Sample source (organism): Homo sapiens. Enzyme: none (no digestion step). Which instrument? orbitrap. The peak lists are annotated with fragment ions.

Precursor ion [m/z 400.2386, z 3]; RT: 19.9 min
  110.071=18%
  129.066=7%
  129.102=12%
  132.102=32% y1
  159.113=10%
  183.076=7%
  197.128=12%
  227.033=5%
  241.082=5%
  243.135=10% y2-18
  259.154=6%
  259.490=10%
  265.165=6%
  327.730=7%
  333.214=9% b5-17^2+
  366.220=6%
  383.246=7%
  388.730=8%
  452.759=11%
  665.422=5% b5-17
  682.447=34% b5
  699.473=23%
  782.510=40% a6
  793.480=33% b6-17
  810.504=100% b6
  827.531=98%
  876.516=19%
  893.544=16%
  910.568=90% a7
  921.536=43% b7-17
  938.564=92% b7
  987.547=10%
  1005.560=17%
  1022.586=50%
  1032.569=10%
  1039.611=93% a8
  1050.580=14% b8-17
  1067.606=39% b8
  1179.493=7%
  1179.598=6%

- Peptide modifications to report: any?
  The answer is no.

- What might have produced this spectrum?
  KRRLQQQEL
Chance of being right: 99%

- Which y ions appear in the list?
  y1.

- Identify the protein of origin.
  Kinesin-like protein KIF2A (KIF2A, O00139), residues 172 to 180.